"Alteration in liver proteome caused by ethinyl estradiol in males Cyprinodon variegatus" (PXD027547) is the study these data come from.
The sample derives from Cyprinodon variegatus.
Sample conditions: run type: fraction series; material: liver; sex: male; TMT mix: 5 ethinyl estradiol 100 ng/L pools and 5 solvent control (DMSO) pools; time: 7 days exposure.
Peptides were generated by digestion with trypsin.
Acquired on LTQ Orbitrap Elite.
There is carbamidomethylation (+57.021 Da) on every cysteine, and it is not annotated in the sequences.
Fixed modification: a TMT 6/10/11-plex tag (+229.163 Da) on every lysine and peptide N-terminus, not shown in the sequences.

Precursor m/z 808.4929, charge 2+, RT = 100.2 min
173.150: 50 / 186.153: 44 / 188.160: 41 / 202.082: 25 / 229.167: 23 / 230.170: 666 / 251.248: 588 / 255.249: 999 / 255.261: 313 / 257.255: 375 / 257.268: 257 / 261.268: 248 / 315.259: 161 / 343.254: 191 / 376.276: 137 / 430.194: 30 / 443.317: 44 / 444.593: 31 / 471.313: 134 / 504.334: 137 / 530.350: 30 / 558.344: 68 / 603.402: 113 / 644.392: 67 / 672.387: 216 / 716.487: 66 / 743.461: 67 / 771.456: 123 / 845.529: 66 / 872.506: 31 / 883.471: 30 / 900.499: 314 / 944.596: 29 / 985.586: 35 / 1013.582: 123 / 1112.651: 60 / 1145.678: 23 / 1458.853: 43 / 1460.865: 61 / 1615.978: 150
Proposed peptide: LQSNVEIVQK
ID confidence: 0.99
Modified residues: only the fixed ones | Elemental formula: C66[13C]8H128N16[15N]2O21 | Calculated monoisotopic mass: 1614.9711 Da | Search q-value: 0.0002 | Source protein: Aconitase 2, mitochondrial (A0A3Q2FJS2) | Observed mass: 1614.971 Da | Residues whose order the peaks leave open: none
Annotated peaks: 376.276 is y1, 504.334 is y2, 603.402 is y3, 716.487 is y4, 845.529 is y5, 944.596 is y6, 1145.678 is y8, 343.254 is b1, 471.313 is b2, 558.344 is b3, 672.387 is b4, 771.456 is b5, 900.499 is b6, 1013.582 is b7, 1112.651 is b8, 883.471 is b6-17, 315.259 is a1, 443.317 is a2, 530.350 is a3, 644.392 is a4, 743.461 is a5, 872.506 is a6, 985.586 is a7, 1615.978 is precursor, 430.194 is internal-SNVE, 230.170 is intact tag